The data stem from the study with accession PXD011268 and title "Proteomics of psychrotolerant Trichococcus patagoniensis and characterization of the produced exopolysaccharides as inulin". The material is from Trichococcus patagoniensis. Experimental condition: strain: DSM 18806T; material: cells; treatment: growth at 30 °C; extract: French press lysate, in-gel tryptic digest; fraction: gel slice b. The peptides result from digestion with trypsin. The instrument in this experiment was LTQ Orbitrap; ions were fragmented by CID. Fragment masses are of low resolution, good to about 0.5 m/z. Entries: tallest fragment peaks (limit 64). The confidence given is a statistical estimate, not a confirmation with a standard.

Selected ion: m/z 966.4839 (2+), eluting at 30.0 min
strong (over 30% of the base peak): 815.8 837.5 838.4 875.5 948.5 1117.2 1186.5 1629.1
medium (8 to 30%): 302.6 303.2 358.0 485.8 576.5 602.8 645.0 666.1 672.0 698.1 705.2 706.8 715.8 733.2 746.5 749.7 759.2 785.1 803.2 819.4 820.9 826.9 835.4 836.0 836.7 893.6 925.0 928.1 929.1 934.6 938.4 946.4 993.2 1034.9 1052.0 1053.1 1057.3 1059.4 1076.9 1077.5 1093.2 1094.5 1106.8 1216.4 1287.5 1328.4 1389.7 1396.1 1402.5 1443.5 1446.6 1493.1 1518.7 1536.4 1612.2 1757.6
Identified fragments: 303.2 (y3), 645.0 (y6), 746.5 (y7), 875.5 (y8), 1117.2 (y10), 1216.4 (y11), 1446.6 (y13), 759.2 (y14^2+), 815.8 (y15^2+), 1057.3 (b10), 1186.5 (b11), 1287.5 (b12), 1402.5 (b13), 1757.6 (b17), 1328.4 (y12-NH3), 698.1 (b7-H2O)
Match: MAVIATEVNQETDNIGAR
How sure: 99%
Not ruled out: none
Modifications: none | Molecular formula: C79H134N24O30S | Bond coverage: 11 of 17 | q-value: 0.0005 | Protein: ATP-dependent protease ATPase subunit HslU (hslU, A0A2T5IKV0) | Location: 402-419 | Residues whose order the peaks leave open: M1-V3, T6-E7, N9-Q10, N14-I15, G16-A17